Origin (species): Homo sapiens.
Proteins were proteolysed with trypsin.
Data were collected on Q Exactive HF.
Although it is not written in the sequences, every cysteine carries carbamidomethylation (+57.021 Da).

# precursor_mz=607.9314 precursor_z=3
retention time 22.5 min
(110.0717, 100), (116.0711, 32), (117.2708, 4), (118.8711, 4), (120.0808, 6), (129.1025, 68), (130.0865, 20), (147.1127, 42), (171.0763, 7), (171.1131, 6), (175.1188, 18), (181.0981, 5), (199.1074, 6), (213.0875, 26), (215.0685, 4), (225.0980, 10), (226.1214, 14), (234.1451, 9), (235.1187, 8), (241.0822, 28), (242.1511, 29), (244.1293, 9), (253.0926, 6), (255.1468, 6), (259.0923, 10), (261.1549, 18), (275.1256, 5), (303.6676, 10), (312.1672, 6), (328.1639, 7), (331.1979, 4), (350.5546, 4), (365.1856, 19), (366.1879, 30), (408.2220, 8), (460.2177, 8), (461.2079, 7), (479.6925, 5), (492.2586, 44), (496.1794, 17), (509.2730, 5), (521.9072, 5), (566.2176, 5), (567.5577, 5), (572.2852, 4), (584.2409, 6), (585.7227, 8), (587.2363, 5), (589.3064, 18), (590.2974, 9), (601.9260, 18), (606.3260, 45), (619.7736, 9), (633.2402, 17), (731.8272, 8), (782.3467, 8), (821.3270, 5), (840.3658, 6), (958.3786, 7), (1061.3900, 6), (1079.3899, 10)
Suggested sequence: [Acetyl]-TDTSHHDQDHPTFNK
Match confidence: probable
Next best: -
Monoisotopic mass: 1820.7714 Da | Precursor error: +0.5 ppm | Explained intensity: 64% | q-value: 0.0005 | Source protein: Alpha-1-antitrypsin (SERPINA1, P01009) | Location: 35-49
Fragment matches:
- 110.07: H immonium
- 116.07: a1
- 120.08: F immonium
- 129.10: y1-H2O
- 130.09: y1-NH3
- 147.11: y1
- 171.11: int. PT-CO
- 181.10: int. PT-H2O
- 199.11: int. PT
- 225.10: int. SH
- 235.12: int. HP
- 241.08: b2-H2O
- 244.13: y2-NH3
- 253.09: int. HD
- 259.09: b2
- 261.15: y2
- 275.13: int. HH
- 303.67: y5^2
- 408.22: y3
- 460.22: int. PTFN
- 496.18: int. HDQD
- 509.27: y4
- 566.22: b5-H2O
- 584.24: b5
- 589.31: y5-NH3
- 601.93: precursor-H2O^3
- 606.33: y5
- 619.77: y10^2
- 731.83: y12^2
- 782.35: y13^2
- 1061.39: b9-H2O
- 1079.39: b9